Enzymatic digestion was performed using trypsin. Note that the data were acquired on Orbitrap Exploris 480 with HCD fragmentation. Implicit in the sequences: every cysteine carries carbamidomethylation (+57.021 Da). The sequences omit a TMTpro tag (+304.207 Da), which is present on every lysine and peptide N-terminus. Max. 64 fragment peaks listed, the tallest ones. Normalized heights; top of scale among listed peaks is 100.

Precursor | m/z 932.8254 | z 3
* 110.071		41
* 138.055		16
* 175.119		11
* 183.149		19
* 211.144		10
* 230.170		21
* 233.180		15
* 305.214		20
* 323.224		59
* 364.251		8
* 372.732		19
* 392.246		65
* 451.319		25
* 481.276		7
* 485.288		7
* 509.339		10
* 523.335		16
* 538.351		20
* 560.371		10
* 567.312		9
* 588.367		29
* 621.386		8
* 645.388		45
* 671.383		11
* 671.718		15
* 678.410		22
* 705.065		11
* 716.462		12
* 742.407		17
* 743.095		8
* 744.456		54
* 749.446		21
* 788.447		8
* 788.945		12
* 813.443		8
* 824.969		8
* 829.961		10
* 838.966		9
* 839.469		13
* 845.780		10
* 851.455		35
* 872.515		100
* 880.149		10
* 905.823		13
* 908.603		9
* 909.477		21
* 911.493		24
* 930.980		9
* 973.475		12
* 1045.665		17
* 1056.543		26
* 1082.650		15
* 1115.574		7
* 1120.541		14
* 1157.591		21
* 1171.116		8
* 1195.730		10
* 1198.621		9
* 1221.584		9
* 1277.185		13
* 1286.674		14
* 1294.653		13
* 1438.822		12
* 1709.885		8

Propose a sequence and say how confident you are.
1. SPVGVQPILNEHTFCAGM(ox)SK: 0.99

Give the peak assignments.
110.071,imm H
183.149,int PI-CO
211.144,int PI
305.214,intact tag
364.251,a1
392.246,b1
451.319,y1
481.276,int PVGVQ
538.351,y2
560.371,a3
567.312,int PILNE
588.367,b3
621.386,y3-CH4SO
645.388,b4
678.410,y4-CH4SO
716.462,a5
742.407,y4
744.456,b5
749.446,y5-CH4SO
788.447,b12 2+
788.945,b12 2+ 13C
813.443,y5
829.961,b13-H2O 2+
838.966,b13 2+
839.469,b13 2+ 13C
872.515,b6
909.477,y6-CH4SO
911.493,prec-CH4SO 3+
973.475,y6
1056.543,b17 2+
1082.650,b8
1120.541,y7
1157.591,y8-CH4SO
1195.730,b9
1221.584,y8
1294.653,y9-CH4SO
1438.822,b11

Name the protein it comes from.
Haptoglobin (HP, P00738), residues 326 to 345.

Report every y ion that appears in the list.
y1, y2, y4, y5, y6, y7 and y8.

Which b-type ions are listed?
b1, b3, b4, b5, b6, b8, b9, b11, b12, b13 and b17.

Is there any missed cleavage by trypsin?
No, none.